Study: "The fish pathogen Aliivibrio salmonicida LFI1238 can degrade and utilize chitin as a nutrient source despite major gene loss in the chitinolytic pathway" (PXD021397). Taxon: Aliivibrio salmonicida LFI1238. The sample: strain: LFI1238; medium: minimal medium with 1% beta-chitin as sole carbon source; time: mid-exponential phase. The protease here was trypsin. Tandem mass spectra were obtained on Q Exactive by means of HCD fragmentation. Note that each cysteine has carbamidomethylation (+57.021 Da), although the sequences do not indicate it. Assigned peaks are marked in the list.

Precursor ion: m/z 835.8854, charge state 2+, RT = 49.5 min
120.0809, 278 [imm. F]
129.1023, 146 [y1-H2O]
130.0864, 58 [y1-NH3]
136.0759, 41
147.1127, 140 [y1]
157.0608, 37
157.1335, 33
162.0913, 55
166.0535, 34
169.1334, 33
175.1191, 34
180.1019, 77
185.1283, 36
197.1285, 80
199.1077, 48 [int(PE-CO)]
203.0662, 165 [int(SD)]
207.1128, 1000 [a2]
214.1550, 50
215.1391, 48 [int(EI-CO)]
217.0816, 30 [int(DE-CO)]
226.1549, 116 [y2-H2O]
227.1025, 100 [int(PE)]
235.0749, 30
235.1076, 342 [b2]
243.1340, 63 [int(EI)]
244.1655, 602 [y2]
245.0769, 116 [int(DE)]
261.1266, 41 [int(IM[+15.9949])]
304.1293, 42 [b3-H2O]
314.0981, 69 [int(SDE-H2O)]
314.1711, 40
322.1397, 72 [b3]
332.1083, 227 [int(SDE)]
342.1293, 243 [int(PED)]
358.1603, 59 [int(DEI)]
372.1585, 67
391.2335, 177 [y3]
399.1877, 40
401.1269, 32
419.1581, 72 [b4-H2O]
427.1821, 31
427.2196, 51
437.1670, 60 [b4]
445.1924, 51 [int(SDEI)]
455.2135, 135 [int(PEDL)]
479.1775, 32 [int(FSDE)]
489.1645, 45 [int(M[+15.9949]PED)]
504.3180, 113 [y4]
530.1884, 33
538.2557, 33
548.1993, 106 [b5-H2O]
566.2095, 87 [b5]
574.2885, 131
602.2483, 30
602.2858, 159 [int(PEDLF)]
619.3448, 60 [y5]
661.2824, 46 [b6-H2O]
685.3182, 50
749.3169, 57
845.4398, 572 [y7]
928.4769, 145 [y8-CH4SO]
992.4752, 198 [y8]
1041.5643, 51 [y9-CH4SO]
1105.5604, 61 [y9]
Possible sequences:
1. SFSDEIM[+15.9949]PEDLFPK - 99%
Elemental formula: C75H111N15O26S | Explained intensity: 84% | Bonds covered: 11 of 13 | From protein: Exported protein (VSAL_I0883, B6EHY9) | Position in protein: 47-60 | Species: Aliivibrio salmonicida | Precursor neutral mass: 1669.756 Da | Residues the ladder does not order: S1-F2, P8-E9